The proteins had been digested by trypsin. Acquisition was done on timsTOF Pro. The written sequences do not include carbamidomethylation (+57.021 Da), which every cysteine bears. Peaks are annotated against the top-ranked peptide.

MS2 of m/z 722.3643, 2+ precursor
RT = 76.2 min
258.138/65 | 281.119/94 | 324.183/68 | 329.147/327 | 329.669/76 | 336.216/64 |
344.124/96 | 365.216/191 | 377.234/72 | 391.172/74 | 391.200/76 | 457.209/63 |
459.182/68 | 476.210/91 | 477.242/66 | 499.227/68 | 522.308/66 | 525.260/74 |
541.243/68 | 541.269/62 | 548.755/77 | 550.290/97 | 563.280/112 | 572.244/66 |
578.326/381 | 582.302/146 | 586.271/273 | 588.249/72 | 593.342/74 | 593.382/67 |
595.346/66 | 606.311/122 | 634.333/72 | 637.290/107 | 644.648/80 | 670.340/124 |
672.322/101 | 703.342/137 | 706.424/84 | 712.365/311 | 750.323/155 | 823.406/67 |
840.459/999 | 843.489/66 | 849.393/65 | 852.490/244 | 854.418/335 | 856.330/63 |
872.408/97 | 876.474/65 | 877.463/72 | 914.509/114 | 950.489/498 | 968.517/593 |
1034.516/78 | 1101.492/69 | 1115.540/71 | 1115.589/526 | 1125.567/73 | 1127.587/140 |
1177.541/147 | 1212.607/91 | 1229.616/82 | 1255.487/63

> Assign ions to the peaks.
329.147 b3; 365.216 y3; 459.182 b4-NH3; 476.210 b4; 578.326 y5; 586.271 b5-H2O; 840.459 y7; 849.393 b7-NH3; 968.517 y8; 1115.589 y9; 1212.607 y10-NH3; 1229.616 y10

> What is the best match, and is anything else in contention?
* DVNFQYVNVFAK: very high, 99%